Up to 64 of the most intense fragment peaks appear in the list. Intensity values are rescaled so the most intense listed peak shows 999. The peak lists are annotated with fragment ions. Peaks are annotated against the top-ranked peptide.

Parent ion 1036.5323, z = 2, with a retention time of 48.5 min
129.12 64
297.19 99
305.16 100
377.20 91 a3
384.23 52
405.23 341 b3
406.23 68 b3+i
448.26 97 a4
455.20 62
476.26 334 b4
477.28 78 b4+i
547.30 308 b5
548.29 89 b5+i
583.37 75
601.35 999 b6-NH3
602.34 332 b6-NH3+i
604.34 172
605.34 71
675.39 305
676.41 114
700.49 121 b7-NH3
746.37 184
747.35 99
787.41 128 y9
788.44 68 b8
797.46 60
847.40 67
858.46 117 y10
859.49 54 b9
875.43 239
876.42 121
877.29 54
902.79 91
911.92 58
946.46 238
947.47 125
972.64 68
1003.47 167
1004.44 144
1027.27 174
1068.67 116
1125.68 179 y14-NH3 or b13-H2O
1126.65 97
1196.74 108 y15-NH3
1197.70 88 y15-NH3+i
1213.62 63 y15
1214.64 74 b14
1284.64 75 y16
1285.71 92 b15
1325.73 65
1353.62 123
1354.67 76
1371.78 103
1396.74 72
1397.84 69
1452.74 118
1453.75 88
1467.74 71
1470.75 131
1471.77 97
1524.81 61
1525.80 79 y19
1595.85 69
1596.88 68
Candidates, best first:
1) M(ox)QEAAAVAAAAAAAAAAAVGSVGR (90%)
Mods: oxidation on M1
Backbone bonds with an ion: 7 of 23
Protein: Forkhead box protein B2 (FOXB2, Q5VYV0)
Protein positions: 217-240
Measured neutral mass: 2071.050 Da

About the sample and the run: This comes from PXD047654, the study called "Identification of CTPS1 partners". Species of origin: Homo sapiens. Sample conditions: strain: HEK293T; material: cells; extract: GFP-Trap immunoprecipitate, on-bead tryptic digest. Enzyme: trypsin. Which instrument and fragmentation? Orbitrap Fusion and HCD. Fragments were measured at unit resolution, so match them within 0.5 m/z.